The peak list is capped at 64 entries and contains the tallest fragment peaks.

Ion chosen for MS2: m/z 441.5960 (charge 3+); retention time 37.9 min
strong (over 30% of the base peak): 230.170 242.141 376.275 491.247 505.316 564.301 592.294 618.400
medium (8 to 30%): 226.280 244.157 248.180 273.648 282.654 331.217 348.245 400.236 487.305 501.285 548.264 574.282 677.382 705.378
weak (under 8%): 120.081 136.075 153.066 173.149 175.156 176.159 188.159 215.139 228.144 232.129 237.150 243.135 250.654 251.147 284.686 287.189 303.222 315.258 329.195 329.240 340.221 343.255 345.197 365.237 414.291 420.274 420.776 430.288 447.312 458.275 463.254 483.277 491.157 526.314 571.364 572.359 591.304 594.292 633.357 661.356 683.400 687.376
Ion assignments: 376.275 [y(1) +K[TMT6plex]], 505.316 [y(2) +E], 618.400 [y(3) +L], 331.217 [b(1) +[TMT6plex]-T], 491.247 [b(2) +C[Carbamidomethyl]], 592.294 [b(3) +T], 705.378 [b(4) +L], 487.305 [y(2)-H2O], 244.157 [y(2)-H2O 2+], 574.282 [b(3)-H2O], 303.222 [a(1)], 463.254 [a(2)], 564.301 [a(3)], 677.382 [a(4)], 215.139 [int TL], 243.135 [int LE], 230.170 [tag ion]
Likeliest peptide: [TMT6plex]-TC[Carbamidomethyl]TLLEK[TMT6plex]
Conf.: 0.98
Close rivals: none found
Theoretical neutral mass: 1321.7681 Da; Precursor error: -1.5 ppm; Backbone bonds with an ion: 6 of 6; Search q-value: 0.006; Source protein: Aspartyl/asparaginyl beta-hydroxylase (ASPH, Q12797); Location: 647-653; Stretches of unproven order: none

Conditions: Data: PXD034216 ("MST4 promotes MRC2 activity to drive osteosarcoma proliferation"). The sample was prepared from Homo sapiens. The sample: strain: SaOS-2; material: osteosarcoma cells; tmt mix: MST4 overexpression and empty vector control, three replicates each. The protein sample was treated with trypsin for digestion. Tandem mass spectra were obtained on Orbitrap Fusion by means of HCD fragmentation.